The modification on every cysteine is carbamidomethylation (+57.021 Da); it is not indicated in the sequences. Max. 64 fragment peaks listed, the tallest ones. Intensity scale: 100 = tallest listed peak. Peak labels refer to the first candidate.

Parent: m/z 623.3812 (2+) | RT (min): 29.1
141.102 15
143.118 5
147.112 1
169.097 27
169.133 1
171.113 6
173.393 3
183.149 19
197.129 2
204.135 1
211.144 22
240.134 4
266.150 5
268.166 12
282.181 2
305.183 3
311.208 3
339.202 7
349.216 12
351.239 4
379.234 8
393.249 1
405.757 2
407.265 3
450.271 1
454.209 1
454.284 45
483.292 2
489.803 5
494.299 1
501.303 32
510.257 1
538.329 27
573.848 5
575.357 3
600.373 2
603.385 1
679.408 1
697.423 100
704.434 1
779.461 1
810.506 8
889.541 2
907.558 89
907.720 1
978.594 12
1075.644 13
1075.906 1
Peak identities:
147.112: y(1)+
204.135: y(2)+
305.183: y(3)+
501.303: y(5)+
600.373: y(6)+
697.423: y(7)+
349.216: y(7)++
810.506: y(8)+
405.757: y(8)++
907.558: y(9)+
454.284: y(9)++
978.594: y(10)+
489.803: y(10)++
1075.644: y(11)+
538.329: y(11)++
573.848: y(12)++
171.113: b(2)+
268.166: b(3)+
339.202: b(4)+
483.292: y(5)-H2O+
679.408: y(7)-H2O+
143.118: a(2)+
311.208: a(4)+
141.102: internal AP-CO
169.097: internal AP
169.133: internal PV-CO
183.149: internal PL-CO
197.129: internal PV
211.144: internal PL
240.134: internal APA
266.150: internal PAP
282.181: internal APL
379.234: internal PAPL
393.249: internal PVPV
407.265: internal PLPV
494.299: internal PVPVT
575.357: internal PAPLPV
603.385: internal PLPVPV
Shortlist:
#1 VAPAPLPVPVTGK | 99%
Modified residues: none
Elemental formula: C59H100N14O15
Calculated monoisotopic mass: 1244.7493 Da
Precursor error: -1.1 ppm
Protein match: Phage tail sheath protein (FEAC_28460, A0A0D8FR14)
Taxon: Ferrimicrobium acidiphilum
Precursor neutral mass: 1244.748 Da
Peptide ends: one end was not made by the enzyme

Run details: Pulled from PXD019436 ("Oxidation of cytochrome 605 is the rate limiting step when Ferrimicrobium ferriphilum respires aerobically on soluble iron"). The material is from Ferrimicrobium acidiphilum DSM 19497. Conditions of this sample: run type: fraction series; strain: DSM 19497; material: cells; fraction: basic reverse phase fraction 09. The digestion used trypsin. Instrument = Orbitrap Fusion; fragmentation = HCD.